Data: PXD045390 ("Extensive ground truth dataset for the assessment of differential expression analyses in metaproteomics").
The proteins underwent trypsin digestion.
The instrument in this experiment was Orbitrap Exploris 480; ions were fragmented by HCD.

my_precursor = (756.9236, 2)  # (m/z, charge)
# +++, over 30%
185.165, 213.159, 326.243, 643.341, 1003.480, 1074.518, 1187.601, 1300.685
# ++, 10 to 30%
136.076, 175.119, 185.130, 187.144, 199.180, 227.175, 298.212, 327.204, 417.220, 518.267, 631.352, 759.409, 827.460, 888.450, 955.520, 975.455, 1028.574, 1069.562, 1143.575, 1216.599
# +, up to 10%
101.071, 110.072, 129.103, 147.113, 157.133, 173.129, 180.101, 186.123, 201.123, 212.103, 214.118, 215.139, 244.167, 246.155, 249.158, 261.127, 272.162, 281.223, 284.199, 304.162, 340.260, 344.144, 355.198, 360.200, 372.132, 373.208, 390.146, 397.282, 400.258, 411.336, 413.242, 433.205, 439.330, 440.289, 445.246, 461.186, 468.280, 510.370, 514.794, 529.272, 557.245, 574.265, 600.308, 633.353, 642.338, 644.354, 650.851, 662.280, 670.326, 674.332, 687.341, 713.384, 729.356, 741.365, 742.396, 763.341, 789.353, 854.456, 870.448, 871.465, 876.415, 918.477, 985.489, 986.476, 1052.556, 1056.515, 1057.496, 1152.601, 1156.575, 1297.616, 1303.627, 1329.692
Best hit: VILLADEQLTGNAR
Confidence: 0.99
Theoretical neutral mass: 1511.8308 Da
Mass error: +1.2 ppm
Matched intensity: 56%
Bond coverage: 12 of 13
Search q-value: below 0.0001
Residues whose order the peaks leave open: V1-I2
Interpreted peaks: {"Q immonium": 101.071, "y1": 175.119, "a2": 185.165, "internal LT-CO": 187.144, "internal IL-CO": 199.180, "b2": 213.159, "internal LT": 215.139, "internal IL": 227.175, "y2": 246.155, "internal LTG": 272.162, "b3": 326.243, "internal ILL": 340.260, "y3": 360.200, "a4": 411.336, "internal LLAD": 413.242, "y4": 417.220, "b4": 439.330, "b5": 510.370, "y5": 518.267, "y6": 631.352, "y12-NH3++": 642.338, "y12++": 650.851, "y7": 759.409, "y8-H2O": 870.448, "y8": 888.450, "y9": 1003.480, "y10-H2O": 1056.515, "y10-NH3": 1057.496, "y10": 1074.518, "y11": 1187.601, "y12": 1300.685}
Likely also present: AIIM[+15.9949]NQALPIEER, 2+, precursor 757.41. Ions: b2 185.130, b3 298.212, y2 304.162, y3 433.205, b4 445.246, y5 643.341, y7 827.460, b8 871.465, y8 955.520, y9 1069.562, y10 1216.599